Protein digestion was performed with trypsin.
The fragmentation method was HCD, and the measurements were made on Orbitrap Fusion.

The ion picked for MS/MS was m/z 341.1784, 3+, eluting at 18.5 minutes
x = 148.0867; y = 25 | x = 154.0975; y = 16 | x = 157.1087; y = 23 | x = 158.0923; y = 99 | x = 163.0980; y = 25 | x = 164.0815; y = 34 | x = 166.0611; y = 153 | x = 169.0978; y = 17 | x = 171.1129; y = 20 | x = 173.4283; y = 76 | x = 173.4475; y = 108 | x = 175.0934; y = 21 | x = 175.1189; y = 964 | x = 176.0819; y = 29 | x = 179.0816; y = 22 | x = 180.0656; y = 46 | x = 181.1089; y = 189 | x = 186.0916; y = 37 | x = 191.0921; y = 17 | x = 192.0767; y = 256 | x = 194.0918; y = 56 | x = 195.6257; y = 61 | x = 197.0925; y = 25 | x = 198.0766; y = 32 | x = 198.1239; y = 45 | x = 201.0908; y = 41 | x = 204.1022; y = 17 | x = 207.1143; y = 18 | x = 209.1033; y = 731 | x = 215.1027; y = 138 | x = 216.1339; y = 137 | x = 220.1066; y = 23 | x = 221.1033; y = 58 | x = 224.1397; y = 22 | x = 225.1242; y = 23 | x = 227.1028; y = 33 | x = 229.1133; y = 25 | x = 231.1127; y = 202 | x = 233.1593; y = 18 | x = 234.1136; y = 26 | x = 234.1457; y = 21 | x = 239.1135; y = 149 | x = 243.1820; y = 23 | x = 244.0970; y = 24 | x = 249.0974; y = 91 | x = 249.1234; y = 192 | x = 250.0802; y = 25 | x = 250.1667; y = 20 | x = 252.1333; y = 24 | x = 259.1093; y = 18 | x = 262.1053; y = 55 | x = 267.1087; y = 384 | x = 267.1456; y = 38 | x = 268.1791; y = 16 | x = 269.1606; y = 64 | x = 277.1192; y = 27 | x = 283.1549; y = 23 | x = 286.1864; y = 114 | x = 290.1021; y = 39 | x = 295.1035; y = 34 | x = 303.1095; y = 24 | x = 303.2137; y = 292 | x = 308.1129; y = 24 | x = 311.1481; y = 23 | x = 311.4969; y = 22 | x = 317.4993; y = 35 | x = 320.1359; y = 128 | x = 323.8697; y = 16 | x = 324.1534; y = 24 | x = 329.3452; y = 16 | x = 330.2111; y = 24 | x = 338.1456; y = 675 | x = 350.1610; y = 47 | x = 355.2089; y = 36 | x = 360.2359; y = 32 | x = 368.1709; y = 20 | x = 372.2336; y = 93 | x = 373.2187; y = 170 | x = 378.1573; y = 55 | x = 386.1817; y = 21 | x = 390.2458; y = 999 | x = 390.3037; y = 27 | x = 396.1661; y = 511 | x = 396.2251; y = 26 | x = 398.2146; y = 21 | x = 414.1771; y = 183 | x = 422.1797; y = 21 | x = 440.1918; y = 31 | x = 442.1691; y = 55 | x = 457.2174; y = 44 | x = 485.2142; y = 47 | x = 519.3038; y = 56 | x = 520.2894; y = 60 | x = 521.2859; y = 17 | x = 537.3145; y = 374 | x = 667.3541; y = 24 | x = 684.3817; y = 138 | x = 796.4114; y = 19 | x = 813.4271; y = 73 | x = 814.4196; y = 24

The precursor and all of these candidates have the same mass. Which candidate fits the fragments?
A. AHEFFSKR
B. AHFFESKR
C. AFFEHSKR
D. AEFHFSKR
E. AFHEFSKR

Choice A, AHEFFSKR.

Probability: 99%
Matched peaks:
175.1189  y1
303.2137  y2
390.2458  y3
195.6257  y3^2
537.3145  y4
269.1606  y4^2
684.3817  y5
813.4271  y6
317.4993  y7^3
209.1033  b2
338.1456  b3
485.2142  b4
157.1087  y1-18
158.0923  y1-17
286.1864  y2-17
372.2336  y3-18
373.2187  y3-17
519.3038  y4-18
520.2894  y4-17
667.3541  y5-17
398.2146  y6-18^2
191.0921  b2-18
320.1359  b3-18
181.1089  a2
457.2174  a4
198.1239  int(SK-18)
216.1339  int(SK)
239.1135  int(HE-28)
249.0974  int(HE-18)
249.1234  int(EF-28)
259.1093  int(EF-18)
267.1087  int(HE)
277.1192  int(EF)
396.1661  int(HEF-18)
414.1771  int(HEF)